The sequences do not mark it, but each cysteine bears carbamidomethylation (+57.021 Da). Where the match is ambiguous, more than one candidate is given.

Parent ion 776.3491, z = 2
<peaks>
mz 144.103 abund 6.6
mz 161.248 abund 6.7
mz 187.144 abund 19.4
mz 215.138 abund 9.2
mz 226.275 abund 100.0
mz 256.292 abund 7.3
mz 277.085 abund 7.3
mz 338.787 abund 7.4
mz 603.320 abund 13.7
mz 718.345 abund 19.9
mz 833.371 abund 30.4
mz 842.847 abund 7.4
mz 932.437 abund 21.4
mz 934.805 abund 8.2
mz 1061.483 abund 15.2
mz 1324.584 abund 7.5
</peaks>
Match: TLEM(ox)EVDDAATGQR
Assignment confidence: 0.90
Monoisotopic mass: 1550.6883 Da | Mass error: -3.0 ppm | Bond coverage: 6 of 13 | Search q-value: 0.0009 | Measured neutral mass: 1550.684 Da | Residues whose order the peaks leave open: T1-L2, E3-M4, A9-R14
Explained peaks:
- 833.37: y8+
- 932.44: y9+
- 718.35: y7+
- 187.14: a2+
- 1061.48: y10+
- 603.32: y6+
- 215.14: b2+
- 277.09: int(EM(ox))

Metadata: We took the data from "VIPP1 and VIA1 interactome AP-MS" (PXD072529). The study covers Synechocystis sp. PCC 6803 and Chlamydomonas reinhardtii. Sample details: extract: co-immunoprecipitation eluate, in-gel trypsin digest. Protease: trypsin. For these spectra the fragmentation method was HCD.